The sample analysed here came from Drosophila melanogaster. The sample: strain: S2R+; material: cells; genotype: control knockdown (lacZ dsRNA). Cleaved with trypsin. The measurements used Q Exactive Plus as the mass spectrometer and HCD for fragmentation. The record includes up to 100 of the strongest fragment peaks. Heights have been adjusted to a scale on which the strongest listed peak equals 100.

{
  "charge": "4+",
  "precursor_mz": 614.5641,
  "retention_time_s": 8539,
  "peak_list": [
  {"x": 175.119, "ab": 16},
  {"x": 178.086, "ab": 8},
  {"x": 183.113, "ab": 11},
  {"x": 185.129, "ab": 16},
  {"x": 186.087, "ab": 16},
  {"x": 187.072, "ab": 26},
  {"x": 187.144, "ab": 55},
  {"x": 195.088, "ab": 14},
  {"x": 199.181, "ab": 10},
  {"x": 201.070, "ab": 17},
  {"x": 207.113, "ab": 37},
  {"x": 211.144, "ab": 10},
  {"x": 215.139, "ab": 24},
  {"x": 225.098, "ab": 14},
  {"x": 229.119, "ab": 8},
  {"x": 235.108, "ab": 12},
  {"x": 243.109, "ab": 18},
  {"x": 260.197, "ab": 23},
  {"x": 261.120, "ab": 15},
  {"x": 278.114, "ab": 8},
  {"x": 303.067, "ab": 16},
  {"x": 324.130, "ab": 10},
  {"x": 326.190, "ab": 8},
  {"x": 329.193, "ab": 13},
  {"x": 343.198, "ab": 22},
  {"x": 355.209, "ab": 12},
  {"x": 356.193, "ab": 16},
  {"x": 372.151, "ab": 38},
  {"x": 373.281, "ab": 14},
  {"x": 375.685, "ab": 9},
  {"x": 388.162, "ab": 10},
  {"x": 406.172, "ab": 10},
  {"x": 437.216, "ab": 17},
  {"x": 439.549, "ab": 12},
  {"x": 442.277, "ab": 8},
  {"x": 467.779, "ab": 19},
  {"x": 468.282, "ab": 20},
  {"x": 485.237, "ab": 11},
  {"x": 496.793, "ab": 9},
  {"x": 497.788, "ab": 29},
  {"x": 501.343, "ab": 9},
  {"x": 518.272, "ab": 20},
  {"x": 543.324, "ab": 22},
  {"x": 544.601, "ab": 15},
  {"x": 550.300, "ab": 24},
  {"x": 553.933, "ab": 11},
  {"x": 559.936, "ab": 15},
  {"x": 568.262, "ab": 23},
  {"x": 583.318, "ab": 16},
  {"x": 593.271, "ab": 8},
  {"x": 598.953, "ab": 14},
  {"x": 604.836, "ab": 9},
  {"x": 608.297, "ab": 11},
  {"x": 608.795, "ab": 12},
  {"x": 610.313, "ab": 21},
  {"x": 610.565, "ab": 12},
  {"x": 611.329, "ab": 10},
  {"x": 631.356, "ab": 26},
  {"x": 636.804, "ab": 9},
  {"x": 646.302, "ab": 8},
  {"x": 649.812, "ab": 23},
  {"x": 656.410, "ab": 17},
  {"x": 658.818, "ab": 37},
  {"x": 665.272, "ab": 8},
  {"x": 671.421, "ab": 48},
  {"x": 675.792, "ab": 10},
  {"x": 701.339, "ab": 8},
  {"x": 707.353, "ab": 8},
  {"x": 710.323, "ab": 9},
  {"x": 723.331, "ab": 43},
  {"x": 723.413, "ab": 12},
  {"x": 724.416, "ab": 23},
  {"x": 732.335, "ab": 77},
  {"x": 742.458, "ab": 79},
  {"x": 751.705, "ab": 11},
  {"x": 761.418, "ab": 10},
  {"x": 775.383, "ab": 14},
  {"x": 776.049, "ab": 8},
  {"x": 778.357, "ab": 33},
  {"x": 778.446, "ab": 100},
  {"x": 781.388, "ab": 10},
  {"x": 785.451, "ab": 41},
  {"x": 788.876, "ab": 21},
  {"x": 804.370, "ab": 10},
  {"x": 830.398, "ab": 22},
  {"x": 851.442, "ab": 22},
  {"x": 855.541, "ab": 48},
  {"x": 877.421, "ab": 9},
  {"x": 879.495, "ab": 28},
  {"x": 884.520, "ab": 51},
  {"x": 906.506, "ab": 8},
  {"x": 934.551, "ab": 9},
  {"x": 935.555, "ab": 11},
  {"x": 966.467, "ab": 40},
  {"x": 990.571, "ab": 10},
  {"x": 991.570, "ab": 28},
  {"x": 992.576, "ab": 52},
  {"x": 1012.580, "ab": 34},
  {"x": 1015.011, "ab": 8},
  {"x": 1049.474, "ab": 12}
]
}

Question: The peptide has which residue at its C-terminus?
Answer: Lysine, symbol K.

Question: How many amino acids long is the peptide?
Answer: The peptide has 20 residues.

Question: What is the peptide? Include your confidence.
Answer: IASHYYLTHETM(+15.99)LTYNQLLK, firm, 99%

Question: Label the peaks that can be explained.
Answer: 778.45 = y6; 732.34 = b12^2; 187.14 = y3^2; 992.58 = y8; 723.33 = b12-H2O^2; 658.82 = b11^2; 879.50 = y7; 649.81 = b11-H2O^2; 260.20 = y2; 830.40 = b14-H2O^2; 788.88 = b13^2; 610.31 = p-NH3^4; 185.13 = b2; 356.19 = internal NQL; 559.94 = b14^3; 373.28 = y3; 610.57 = p-NH3^4 M+1; 608.80 = b10^2 M+1; 439.55 = b11^3; 608.30 = b10^2; 388.16 = internal SHY; 406.17 = internal YNQ; 781.39 = y19^3; 761.42 = y6-NH3; 496.79 = y8^2; 501.34 = y4; 1015.01 = y16-H2O^2

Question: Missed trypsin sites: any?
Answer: None present.